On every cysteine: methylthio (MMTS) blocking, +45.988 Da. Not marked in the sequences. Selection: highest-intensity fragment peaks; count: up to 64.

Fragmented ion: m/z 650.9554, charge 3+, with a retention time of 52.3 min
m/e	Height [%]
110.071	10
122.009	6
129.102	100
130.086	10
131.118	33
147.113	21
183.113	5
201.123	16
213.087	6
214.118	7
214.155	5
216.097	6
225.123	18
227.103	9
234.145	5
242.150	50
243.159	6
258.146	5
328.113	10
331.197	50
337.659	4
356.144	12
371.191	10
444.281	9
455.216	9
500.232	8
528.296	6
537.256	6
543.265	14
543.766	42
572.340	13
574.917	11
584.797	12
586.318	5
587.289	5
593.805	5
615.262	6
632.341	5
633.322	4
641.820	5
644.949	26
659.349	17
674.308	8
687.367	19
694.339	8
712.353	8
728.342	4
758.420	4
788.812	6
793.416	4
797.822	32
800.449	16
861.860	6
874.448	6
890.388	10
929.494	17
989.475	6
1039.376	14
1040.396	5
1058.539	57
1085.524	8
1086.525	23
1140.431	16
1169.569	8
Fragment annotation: 129.102: y1-H2O; 797.822: y13++; 644.949: parent-H2O+++; 147.113: y1; 201.123: a2; 1140.431: y9; 1039.376: y8; 356.144: int PEE; 574.917: y14+++; 130.086: y1-NH3; 890.388: y7; 110.071: immonium H; 455.216: int PEEV; 674.308: y5; 694.339: b6-H2O; 712.353: b6; 788.812: y13-H2O++; 537.256: y4; 861.860: y14++; 258.146: y2-NH3; 337.659: y5++; 793.416: b7-H2O
Peptide: EVKPEEVTCSEHCLQK
Match confidence: firm
Chemical formula: C79H131N21O28S4; Precursor error: +4.5 ppm; Share of listed intensity explained: 38%; Bonds covered: 9 of 15; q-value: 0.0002; Protein match: Mitochondrial import inner membrane translocase subunit Tim9 (Timm9, Q9WV97); Location: 40-55; Neutral mass: 1949.844 Da; Residues whose order the peaks leave open: E1-V2, P4-E6, S10-E11, C13-Q15

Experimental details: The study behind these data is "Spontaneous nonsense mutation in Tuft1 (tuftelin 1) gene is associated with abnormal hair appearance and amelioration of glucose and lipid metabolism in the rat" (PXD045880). The analysed material came from Rattus norvegicus. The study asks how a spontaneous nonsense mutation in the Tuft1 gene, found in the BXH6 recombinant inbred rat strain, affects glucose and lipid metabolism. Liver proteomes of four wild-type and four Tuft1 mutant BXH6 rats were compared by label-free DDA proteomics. Sample details: strain: BXH6 recombinant inbred; material: liver; genotype: wild type. Digestion of the proteins employed trypsin. These are HCD spectra acquired on Orbitrap Exploris 480.